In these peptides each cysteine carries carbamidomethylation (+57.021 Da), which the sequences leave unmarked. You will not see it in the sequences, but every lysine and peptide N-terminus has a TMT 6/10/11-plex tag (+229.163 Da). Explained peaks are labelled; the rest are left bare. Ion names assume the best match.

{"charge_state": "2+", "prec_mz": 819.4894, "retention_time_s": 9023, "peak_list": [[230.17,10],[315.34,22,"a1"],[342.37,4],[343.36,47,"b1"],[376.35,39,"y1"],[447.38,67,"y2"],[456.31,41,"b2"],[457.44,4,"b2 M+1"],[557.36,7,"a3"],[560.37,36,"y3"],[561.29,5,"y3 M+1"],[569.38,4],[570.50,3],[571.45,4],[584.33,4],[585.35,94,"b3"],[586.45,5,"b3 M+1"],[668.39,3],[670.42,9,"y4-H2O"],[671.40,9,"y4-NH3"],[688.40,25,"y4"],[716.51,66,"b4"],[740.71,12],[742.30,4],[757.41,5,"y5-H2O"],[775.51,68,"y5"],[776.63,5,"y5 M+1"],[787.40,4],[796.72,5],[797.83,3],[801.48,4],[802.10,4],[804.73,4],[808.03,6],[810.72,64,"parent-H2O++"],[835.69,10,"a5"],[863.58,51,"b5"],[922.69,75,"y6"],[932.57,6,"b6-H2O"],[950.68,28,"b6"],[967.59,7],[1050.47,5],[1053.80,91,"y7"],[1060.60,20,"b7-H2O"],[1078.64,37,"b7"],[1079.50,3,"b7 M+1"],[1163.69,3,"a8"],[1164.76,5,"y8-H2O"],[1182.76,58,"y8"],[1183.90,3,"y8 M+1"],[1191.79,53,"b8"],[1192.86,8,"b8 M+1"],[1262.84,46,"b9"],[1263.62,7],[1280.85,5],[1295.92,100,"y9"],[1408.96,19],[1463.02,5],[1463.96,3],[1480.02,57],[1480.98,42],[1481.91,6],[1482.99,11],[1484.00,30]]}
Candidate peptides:
  ILEMFSQIAK (confidence 0.99)
Mass error: +0.9 ppm
Share of listed intensity explained: 82%
From protein: Endoplasmin (PAPYR_2601, A0ABQ8UPP2)
Observed mass: 1636.964 Da

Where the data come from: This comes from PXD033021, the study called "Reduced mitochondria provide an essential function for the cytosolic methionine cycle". The sample is from Paratrimastix pyriformis. The proteins underwent trypsin digestion. These are CID spectra acquired on Orbitrap Fusion. Fragments were measured at unit resolution, so match them within 0.5 m/z.